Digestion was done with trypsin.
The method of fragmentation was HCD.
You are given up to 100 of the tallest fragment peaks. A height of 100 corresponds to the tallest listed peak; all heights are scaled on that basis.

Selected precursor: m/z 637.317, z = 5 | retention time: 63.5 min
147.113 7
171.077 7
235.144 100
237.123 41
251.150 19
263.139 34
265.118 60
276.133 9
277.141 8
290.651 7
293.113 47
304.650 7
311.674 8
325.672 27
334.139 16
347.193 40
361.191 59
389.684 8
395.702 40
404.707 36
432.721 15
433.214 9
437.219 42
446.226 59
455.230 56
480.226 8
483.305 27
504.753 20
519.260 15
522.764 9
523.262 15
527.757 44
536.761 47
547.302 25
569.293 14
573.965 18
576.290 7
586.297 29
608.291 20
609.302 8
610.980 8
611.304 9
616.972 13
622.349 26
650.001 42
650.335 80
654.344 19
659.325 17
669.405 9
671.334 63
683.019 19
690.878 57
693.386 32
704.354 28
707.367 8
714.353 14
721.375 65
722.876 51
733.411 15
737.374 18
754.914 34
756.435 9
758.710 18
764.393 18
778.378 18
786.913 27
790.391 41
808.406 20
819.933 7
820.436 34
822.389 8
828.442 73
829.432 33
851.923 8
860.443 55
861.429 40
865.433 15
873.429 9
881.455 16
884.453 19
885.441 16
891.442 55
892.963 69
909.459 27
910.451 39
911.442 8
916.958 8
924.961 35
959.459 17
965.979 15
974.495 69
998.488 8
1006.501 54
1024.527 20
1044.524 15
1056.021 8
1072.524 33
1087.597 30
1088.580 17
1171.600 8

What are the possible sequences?
1) LHRDAGASTYVYEFQHRPSFSSVM(+15.99)RPK	99%

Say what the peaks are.
y1 147.113, internal-YV-CO 235.144, internal-TY-CO 237.123, b2 251.150, internal-YV 263.139, internal-TY 265.118, internal-FQ 276.133, internal-YE 293.113, b6²⁺ 325.672, b7²⁺ 361.191, b8-H2O²⁺ 395.702, b8²⁺ 404.707, b9-H2O²⁺ 446.226, b9²⁺ 455.230, y4-CH4SO 483.305, y9-NH3²⁺ 519.260, b10-H2O²⁺ 527.757, b10²⁺ 536.761, y4 547.302, internal-FQHR 569.293, y14³⁺ 573.965, y10²⁺ 576.290, b11²⁺ 586.297, y15³⁺ 616.972, y11-CH4SO²⁺ 622.349, b6 650.335, y11²⁺ 654.344, y6-CH4SO 669.405, y16³⁺ 671.334, y12-CH4SO²⁺ 690.878, y17³⁺ 704.354, b7 721.375, y12²⁺ 722.876, y6 733.411, y7-CH4SO 756.435, y18³⁺ 758.710, y13²⁺ 786.913, b8-H2O 790.391, b8 808.406, y7 820.436, y14-CH4SO²⁺ 828.442, y14-NH3²⁺ 851.923, y14²⁺ 860.443, a9 881.455, b9-H2O 891.442, y15-CH4SO²⁺ 892.963, b9 909.459, y15²⁺ 924.961, y16-CH4SO²⁺ 974.495, y16²⁺ 1006.501, a10 1044.524, y17²⁺ 1056.021, b10 1072.524, y10-CH4SO 1087.597, b11 1171.600

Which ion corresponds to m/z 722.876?
At m/z 722.876: y12²⁺, corresponding to the last 12 residues (HRPSFSSVMRPK), charge 2+.

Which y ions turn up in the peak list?
y1, y4, y6, y7, y10, y11, y12, y13, y14, y15, y16, y17 and y18.